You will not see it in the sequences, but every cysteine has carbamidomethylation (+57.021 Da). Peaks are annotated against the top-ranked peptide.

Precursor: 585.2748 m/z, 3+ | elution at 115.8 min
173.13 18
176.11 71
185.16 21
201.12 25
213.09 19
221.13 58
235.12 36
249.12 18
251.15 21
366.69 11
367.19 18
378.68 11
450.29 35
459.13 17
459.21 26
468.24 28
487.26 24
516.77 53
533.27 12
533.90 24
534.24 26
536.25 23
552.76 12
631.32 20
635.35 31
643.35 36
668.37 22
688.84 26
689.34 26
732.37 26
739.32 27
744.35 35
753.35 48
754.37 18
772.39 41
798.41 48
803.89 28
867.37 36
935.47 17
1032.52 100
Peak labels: 221.13 -> a2, 235.12 -> int(PH), 249.12 -> b2, 468.24 -> y7²⁺, 516.77 -> y8²⁺, 536.25 -> y13³⁺, 631.32 -> y10²⁺, 635.35 -> y5, 688.84 -> y11²⁺, 689.34 -> y11²⁺ iso1, 744.35 -> y12-H2O²⁺, 753.35 -> y12²⁺, 798.41 -> y6, 803.89 -> y13²⁺, 935.47 -> y7, 1032.52 -> y8
Match: FTQ(deam)DTQPHYIYSPR (0.98)
Molecular formula: C80H112N20O25 | Monoisotopic mass: 1752.8107 Da | Matched intensity: 50% | Backbone bonds with an ion: 8 of 13 | Protein match: Cytoplasmic dynein 1 heavy chain 1 (DYNC1H1, Q14204) | Taxon: Homo sapiens

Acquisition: The analysed material came from Homo sapiens. Recorded for this sample: strain: U2OS; material: whole cell lysate; method: SILAC (light vs heavy arginine), Q Exactive Top10 DDA. Protein cleavage by trypsin. The technique used to fragment the peptides was HCD.